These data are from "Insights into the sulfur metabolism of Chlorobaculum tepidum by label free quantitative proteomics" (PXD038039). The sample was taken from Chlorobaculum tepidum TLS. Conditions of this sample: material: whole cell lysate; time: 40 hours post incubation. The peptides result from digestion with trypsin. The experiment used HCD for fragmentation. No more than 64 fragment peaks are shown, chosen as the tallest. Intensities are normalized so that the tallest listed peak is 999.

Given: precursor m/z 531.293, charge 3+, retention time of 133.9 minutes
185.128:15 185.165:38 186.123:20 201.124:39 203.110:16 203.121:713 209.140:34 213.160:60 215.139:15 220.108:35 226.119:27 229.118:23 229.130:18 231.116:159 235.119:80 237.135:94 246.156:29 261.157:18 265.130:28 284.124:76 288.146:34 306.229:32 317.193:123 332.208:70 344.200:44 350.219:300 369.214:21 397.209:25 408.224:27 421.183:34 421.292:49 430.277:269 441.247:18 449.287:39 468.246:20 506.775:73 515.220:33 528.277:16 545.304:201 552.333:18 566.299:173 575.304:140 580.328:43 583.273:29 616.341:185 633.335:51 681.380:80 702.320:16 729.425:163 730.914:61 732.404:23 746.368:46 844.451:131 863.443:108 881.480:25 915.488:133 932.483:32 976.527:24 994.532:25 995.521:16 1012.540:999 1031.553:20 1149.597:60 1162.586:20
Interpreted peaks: 246.156: y2 +AR, 317.193: y3 +A, 430.277: y4 +I, 545.304: y5 +D, 616.341: y6 +A, 729.425: y7 +I, 844.451: y8 +D, 915.488: y9 +A, 1012.540: y10 +P, 506.775: y10++, 1149.597: y11 +H, 575.304: y11++, 681.380: y13++ +LV, 730.914: y14++ +V, 231.116: b2 +MV, 344.200: b3 +L, 580.328: b5 +VH, 863.443: b8 +PAD, 976.527: b9 +I, 1162.586: b11 +AD, 229.130: y2-NH3, 528.277: y5-NH3, 994.532: y10-H2O, 995.521: y10-NH3, 566.299: y11-H2O++, 203.121: a2, 552.333: a5, 185.128: int. IA, 185.165: int. VL-CO, 201.124: int. DI-CO, 209.140: int. VH-CO, 213.160: int. VL, 229.118: int. DI, 235.119: int. HP, 237.135: int. VH, 284.124: int. PAD, 350.219: int. LVH, 397.209: int. PADI, 421.183: int. HPAD, 449.287: int. VLVH, 468.246: int. PADIA, 583.273: int. PADIAD
Possible identities:
- MVLVHPADIADIAAR - very high
Mods: none
Formula: C70H118N20O20S
Calculated mass: 1590.8552 Da
Matched intensity: 88%
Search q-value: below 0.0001
Species: Chlorobaculum tepidum
Neutral mass: 1590.857 Da
Order not fixed by the main ion series: A14-R15